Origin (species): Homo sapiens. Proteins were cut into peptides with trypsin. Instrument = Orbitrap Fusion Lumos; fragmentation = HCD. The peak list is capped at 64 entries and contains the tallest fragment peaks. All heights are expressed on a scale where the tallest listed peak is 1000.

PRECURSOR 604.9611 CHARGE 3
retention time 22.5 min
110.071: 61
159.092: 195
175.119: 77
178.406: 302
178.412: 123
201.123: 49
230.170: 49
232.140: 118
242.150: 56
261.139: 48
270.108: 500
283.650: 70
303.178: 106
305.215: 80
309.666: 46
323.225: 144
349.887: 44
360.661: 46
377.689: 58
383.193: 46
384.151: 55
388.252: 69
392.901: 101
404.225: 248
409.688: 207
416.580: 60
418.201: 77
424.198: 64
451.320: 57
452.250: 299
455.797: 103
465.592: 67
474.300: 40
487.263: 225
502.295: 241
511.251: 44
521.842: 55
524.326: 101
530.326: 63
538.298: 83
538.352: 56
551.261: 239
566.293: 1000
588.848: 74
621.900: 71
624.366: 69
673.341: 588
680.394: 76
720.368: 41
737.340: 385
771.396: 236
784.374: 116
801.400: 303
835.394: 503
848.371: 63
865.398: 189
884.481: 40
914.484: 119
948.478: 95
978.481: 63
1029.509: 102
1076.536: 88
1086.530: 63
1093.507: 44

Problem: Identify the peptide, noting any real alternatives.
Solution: [TMTpro]-M[Oxidation]NPGDLQWM[Oxidation]TAGR (confidence 99%)

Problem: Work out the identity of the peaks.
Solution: y1 (175.119), y2 (232.140), y3 (303.178), y4 (404.225), y5 (551.261), y6 (737.340), y7 (865.398), y8 (978.481), y9 (1093.507), b1 (452.250), b2 (566.293), b4 (720.368), b5 (835.394), b6 (948.478), b7 (1076.536), y5-64 (487.263), y6-64 (673.341), y6-17^2+ (360.661), y7-64 (801.400), y7-17 (848.371), y7-18^2+ (424.198), y8-64 (914.484), y9-64 (1029.509), y10-64 (1086.530), b2-64 (502.295), b5-64 (771.396), b6-64 (884.481), a2 (538.298), int(LQ) (242.150), int(PGD) (270.108), int(PGDL) (383.193), int(NPGD) (384.151), int(PGDLQ) (511.251), imm. W (159.092), cleaved tag (305.215)

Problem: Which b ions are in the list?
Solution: b1, b2, b4, b5, b6 and b7.